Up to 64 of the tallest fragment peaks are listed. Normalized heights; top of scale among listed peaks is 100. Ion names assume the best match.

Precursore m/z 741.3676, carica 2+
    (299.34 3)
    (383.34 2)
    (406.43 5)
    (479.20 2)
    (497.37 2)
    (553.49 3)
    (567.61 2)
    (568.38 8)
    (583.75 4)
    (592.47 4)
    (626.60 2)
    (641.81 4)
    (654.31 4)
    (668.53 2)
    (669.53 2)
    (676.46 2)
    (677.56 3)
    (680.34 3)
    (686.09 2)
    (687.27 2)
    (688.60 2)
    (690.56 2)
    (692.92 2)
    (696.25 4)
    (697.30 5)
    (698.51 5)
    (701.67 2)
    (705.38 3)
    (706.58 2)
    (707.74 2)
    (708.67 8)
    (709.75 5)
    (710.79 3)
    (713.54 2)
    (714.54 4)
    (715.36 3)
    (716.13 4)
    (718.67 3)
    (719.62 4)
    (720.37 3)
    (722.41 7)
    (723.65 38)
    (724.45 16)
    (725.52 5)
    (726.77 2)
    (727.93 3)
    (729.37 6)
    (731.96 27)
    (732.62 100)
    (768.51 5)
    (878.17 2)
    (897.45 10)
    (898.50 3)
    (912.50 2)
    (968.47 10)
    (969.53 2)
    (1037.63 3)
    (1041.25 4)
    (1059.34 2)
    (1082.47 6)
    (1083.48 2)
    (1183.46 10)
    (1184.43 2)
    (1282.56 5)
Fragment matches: 299.34 (b3) | 383.34 (b4-NH3) | 406.43 (y4) | 553.49 (y5) | 568.38 (b6-NH3) | 592.47 (y11^2) | 654.31 (y6) | 696.25 (b7-H2O) | 697.30 (b7-NH3) | 714.54 (b7) | 732.62 (prec-H2O^2) | 768.51 (y7) | 897.45 (y8) | 898.50 (y8 13C) | 968.47 (y9) | 969.53 (y9 13C) | 1082.47 (y10) | 1083.48 (y10 13C) | 1183.46 (y11) | 1184.43 (y11 13C) | 1282.56 (y12)
First choice: QAVTNAENTFSATK
Confidence: confident, 99%
Mods: none | Formula: C62H100N18O24 | Monoisotopic mass: 1480.7158 Da | Mass error: +3.3 ppm | Share of listed intensity explained: 49% | Precursor neutral mass: 1480.721 Da

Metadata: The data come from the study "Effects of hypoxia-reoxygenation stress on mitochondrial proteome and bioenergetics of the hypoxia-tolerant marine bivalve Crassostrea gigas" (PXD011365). Origin (species): Magallana gigas. The sample: material: gill mitochondria. Protein cleavage by trypsin. Acquired with CID fragmentation. Low-resolution MS/MS; allow 0.5 m/z on fragment masses.